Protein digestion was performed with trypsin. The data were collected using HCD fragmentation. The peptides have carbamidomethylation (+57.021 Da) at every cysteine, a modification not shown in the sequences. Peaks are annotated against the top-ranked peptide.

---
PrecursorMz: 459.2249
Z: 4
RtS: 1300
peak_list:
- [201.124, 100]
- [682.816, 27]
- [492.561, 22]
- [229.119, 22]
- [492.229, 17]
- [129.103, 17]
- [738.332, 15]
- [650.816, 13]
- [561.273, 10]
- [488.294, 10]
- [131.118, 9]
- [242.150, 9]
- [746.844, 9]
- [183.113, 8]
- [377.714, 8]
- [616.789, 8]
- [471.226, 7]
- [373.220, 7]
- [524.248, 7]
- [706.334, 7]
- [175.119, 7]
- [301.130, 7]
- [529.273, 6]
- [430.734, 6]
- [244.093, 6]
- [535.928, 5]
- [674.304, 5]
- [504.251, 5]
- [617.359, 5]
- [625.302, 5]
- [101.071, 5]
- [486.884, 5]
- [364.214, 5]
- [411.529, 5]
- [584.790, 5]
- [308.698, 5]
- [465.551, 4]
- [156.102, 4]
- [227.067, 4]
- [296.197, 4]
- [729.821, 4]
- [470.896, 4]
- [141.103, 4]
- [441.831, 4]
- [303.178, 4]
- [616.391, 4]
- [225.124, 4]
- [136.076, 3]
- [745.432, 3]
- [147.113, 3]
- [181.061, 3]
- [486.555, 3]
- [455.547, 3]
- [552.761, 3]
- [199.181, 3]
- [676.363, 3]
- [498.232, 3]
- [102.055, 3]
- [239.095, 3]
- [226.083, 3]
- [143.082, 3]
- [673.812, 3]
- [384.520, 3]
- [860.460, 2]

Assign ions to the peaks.
imm(Q) (101.071) | imm(E) (102.055) | y1 (175.119) | a2 (201.124) | b2 (229.119) | int. IQ (242.150) | int. QD (244.093) | y2 (303.178) | y5 2+ (308.698) | y6-H2O 2+ (364.214) | y6 2+ (373.220) | y7 2+ (430.734) | y11 3+ (455.547) | y4 (488.294) | y12 3+ (498.232) | y8 2+ (504.251) | y9-CH4SO 2+ (529.273) | y13 3+ (535.928) | y9-NH3 2+ (552.761) | y9 2+ (561.273) | y5 (616.391) | y10-NH3 2+ (616.789) | y10 2+ (625.302) | y11-CH4SO 2+ (650.816) | y11-H2O 2+ (673.812) | y11-NH3 2+ (674.304) | y11 2+ (682.816) | y12-NH3 2+ (738.332) | y6 (745.432) | y12 2+ (746.844) | y7 (860.460)

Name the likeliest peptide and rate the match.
{"DLIQDQNM(+15.99)DEKGKQR": 0.99}

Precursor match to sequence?
With a calculated m/z of 459.2244, the error comes to +1.0 ppm.

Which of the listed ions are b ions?
b2.

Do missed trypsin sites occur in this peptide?
Yes, 2: after K11 and K13.

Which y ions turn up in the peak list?
y1, y2, y4, y5, y6, y7, y8, y9, y10, y11, y12 and y13.